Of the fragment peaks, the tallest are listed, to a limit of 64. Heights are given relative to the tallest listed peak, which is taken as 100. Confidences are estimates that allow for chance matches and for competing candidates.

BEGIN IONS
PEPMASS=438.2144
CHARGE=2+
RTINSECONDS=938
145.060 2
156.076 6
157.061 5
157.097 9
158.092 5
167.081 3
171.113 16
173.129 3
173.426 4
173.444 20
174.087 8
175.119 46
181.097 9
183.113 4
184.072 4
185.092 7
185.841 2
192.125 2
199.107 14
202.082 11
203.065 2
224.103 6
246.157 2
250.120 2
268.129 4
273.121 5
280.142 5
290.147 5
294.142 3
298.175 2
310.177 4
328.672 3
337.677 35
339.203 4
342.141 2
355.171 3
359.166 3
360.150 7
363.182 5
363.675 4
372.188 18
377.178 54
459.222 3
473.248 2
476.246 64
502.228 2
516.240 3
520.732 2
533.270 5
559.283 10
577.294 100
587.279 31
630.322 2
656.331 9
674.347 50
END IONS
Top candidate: GGSPTVSDR
Confidence: very high
Lower-ranked matches: -
Monoisotopic mass: 874.4145 Da
Mass error: -0.2 ppm
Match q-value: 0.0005
Source protein: ATP-dependent 6-phosphofructokinase (pfkA, Q180P4)
Residues: 253-261
Observed mass: 874.414 Da
Order taken from the database: G1-S3
Marked peaks: 175.119 -> y1 | 290.147 -> y2 | 377.178 -> y3 | 476.246 -> y4 | 577.294 -> y5 | 674.347 -> y6 | 337.677 -> y6^2+ | 202.082 -> b3 | 158.092 -> y1-NH3 | 273.121 -> y2-NH3 | 359.166 -> y3-H2O | 360.150 -> y3-NH3 | 459.222 -> y4-NH3 | 559.283 -> y5-H2O | 280.142 -> y5-H2O^2+ | 656.331 -> y6-H2O | 328.672 -> y6-H2O^2+ | 372.188 -> y7-H2O^2+ | 184.072 -> b3-H2O | 174.087 -> a3 | 145.060 -> internal GS | 157.097 -> internal SP-CO | 167.081 -> internal SP-H2O | 171.113 -> internal PT-CO | 181.097 -> internal PT-H2O | 185.092 -> internal SP | 199.107 -> internal PT | 203.065 -> internal SD | 298.175 -> internal PTV

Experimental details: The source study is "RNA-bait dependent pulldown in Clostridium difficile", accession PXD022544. Biological source: Clostridioides difficile 630. Bait RNAs coupled to adaptor-biotin streptavidin Dynabeads M-270; lysate applied, washed, eluted with LDS sample buffer; LC-MS/MS on Orbitrap Fusion. Recorded for this sample: strain: 630; material: cell lysate; extract: RNA-bait pull-down eluate (streptavidin beads). The proteins were cleaved with trypsin. Instrument: Orbitrap Fusion (fragmentation by HCD).